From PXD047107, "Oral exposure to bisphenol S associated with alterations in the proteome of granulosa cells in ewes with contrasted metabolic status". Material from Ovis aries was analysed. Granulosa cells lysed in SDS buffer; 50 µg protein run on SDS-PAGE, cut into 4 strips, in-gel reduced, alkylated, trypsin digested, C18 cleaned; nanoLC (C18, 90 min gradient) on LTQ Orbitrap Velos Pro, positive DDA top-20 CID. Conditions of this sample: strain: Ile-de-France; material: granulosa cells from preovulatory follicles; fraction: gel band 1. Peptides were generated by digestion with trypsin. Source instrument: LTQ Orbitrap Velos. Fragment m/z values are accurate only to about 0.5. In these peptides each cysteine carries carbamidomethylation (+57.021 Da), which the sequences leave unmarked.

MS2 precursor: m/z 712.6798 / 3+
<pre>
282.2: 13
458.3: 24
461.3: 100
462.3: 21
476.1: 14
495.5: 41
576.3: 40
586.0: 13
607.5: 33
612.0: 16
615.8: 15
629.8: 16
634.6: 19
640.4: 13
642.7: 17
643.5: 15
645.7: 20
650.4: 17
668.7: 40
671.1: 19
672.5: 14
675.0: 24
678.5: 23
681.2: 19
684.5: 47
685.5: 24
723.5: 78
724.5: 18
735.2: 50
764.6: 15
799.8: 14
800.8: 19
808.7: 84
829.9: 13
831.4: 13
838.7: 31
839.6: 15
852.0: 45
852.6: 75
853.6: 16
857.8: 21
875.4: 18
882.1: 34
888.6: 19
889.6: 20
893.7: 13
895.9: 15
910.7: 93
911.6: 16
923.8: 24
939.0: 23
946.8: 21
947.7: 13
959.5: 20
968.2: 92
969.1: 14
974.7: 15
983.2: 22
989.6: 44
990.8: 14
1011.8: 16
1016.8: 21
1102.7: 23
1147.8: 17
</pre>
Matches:
  NSDGFFTHKLHEFDGKTR (0.99)
Molecular formula: C95H138N28O29; Precursor mass error: -0.4 ppm; Cleavages seen: 13 of 17; Neutral mass: 2135.018 Da
Peaks accounted for: {"461.3": "y4", "576.3": "y5", "723.5": "y6", "852.6": "y7", "989.6": "y8", "495.5": "y8^2+", "1102.7": "y9", "684.5": "y11^2+", "735.2": "y12^2+", "808.7": "y13^2+", "882.1": "y14^2+", "910.7": "y15^2+", "968.2": "y16^2+", "1011.8": "y17^2+", "675.0": "y17^3+", "1147.8": "b10", "838.7": "b14^2+", "650.4": "b6-18", "889.6": "b8-17", "462.3": "y4 isotope", "724.5": "y6 isotope", "853.6": "y7 isotope", "990.8": "y8 isotope"}